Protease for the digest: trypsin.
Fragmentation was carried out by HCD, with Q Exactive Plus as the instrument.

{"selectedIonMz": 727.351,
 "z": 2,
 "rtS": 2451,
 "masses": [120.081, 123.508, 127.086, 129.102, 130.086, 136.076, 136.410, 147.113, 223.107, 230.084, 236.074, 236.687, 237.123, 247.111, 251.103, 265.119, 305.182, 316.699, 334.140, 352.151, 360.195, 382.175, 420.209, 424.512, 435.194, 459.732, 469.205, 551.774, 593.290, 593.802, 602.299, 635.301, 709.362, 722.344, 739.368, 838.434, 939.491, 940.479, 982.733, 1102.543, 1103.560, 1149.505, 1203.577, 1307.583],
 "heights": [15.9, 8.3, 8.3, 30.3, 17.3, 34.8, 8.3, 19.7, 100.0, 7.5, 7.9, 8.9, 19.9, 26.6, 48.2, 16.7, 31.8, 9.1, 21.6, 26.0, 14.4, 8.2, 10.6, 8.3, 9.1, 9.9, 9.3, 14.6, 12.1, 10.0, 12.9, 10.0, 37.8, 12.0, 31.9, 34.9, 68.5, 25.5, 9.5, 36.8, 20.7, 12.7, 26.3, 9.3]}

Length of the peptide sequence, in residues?
Number of residues: 12.

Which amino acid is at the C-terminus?
Lysine (K)

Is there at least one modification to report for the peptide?
No, none.

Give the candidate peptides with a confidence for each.
SYTYTVYRDGTK - 0.99

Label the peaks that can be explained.
129.102 y1-H2O
130.086 y1-NH3
136.076 imm(Y)
147.113 y1
223.107 a2
251.103 b2
305.182 y3
334.140 b3-H2O
352.151 b3
420.209 y4
435.194 int(YRD)
551.774 y9++
593.290 y10-H2O++
593.802 y10-NH3++
602.299 y10++
722.344 y6-NH3
739.368 y6
838.434 y7
939.491 y8
1102.543 y9
1149.505 b9
1203.577 y10
1307.583 b11

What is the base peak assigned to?
m/z: 223.107 | Ion: a2 | Description: the first 2 residues (SY), charge 1+, minus CO

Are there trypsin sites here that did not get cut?
Cleavage was missed after R8, for a total of 1.

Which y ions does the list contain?
y1, y3, y4, y6, y7, y8, y9 and y10.

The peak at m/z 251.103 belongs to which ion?
The peak at m/z 251.103 is assigned to b2, which represents the first 2 residues (SY), charge 1+.